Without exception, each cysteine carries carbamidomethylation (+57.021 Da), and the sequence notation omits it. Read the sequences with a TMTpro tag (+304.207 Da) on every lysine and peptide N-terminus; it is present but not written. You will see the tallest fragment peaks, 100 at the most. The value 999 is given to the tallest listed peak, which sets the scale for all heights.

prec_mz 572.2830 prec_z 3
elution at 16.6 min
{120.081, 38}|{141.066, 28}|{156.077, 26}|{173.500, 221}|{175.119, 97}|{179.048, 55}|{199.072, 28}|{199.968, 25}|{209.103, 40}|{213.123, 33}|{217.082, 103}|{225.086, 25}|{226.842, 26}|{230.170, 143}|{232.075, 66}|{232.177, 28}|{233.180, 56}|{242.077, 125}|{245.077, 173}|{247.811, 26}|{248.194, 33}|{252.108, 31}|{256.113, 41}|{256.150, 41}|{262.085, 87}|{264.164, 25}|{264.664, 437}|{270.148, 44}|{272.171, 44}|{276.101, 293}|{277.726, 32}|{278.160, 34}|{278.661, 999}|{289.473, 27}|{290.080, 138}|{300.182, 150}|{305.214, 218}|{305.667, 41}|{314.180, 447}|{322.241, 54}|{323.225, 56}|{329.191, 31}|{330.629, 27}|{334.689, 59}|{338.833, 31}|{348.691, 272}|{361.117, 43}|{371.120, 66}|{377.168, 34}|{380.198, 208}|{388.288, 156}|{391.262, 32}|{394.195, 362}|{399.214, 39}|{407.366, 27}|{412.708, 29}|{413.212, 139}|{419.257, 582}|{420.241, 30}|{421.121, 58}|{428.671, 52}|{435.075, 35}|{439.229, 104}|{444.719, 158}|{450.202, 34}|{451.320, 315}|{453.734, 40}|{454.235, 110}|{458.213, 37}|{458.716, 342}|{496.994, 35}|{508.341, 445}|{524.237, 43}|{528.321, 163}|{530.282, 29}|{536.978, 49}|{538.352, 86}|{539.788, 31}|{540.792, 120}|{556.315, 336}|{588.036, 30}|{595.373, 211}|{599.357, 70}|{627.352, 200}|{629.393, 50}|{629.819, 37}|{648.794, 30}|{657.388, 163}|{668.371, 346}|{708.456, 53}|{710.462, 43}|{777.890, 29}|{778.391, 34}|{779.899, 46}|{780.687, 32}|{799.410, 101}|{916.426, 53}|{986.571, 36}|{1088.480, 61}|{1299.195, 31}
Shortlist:
* NHACEMCGK (0.99)
Modifications: only the fixed ones | Monoisotopic mass: 1713.8246 Da | Precursor mass error: +1.5 ppm | Explained intensity: 52% | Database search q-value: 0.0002 | Stretches of unproven order: none
Matched peaks:
451.32,y1
508.34,y2
668.37,y3
334.69,y3++
799.41,y4
1088.48,y6
648.79,y8++
419.26,b1
556.32,b2
278.66,b2++
627.35,b3
314.18,b3++
394.20,b4++
916.43,b5
458.72,b5++
524.24,b6++
270.15,b2-NH3++
305.67,b3-NH3++
450.20,b5-NH3++
391.26,a1
528.32,a2
599.36,a3
209.10,internal-HA
232.08,internal-AC
262.09,internal-CE-CO
290.08,internal-CE
361.12,internal-ACE
421.12,internal-CEM
305.21,tag ion

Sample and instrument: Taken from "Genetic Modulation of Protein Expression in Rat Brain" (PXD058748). Source species: Rattus norvegicus. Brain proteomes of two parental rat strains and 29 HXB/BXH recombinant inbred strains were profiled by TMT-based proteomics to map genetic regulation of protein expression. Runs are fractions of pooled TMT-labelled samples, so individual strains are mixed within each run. Proteins were subjected to digestion with trypsin. These are HCD spectra acquired on Orbitrap Fusion.